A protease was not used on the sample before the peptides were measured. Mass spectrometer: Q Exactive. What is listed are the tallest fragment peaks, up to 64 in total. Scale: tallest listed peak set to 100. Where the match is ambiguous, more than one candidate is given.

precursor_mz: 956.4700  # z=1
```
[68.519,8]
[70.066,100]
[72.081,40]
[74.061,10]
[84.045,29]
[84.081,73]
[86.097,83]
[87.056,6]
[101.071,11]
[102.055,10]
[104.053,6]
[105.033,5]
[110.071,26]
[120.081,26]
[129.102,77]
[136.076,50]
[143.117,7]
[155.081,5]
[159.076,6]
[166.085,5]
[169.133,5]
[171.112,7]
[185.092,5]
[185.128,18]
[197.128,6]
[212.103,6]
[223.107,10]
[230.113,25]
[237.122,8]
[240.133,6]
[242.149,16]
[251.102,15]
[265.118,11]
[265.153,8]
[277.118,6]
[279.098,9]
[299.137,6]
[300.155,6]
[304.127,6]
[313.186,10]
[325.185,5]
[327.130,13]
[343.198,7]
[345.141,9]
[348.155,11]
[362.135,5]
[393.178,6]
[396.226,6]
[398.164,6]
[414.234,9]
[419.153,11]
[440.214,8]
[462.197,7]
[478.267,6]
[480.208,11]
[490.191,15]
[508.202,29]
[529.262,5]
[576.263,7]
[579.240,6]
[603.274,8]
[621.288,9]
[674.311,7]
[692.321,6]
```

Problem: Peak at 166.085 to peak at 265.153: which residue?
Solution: The interval measures 99.068 and matches valine (V), residue mass 99.068.

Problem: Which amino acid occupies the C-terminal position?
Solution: It is phenylalanine (F).

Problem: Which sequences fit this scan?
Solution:
  DYTGALAVF (0.99)

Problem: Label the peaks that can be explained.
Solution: 72.081 -> imm(V) | 74.061 -> imm(T) | 86.097 -> imm(L/I) | 120.081 -> imm(F) | 136.076 -> imm(Y) | 166.085 -> y1 | 212.103 -> int. TGA-H2O | 230.113 -> int. TGA | 242.149 -> int. GAL | 251.102 -> a2 | 265.153 -> y2 | 279.098 -> b2 | 313.186 -> int. GALA | 343.198 -> int. TGAL | 393.178 -> int. YTGA | 419.153 -> b4-H2O | 480.208 -> a5 | 490.191 -> b5-H2O | 508.202 -> b5 | 603.274 -> b6-H2O | 621.288 -> b6 | 674.311 -> b7-H2O | 692.321 -> b7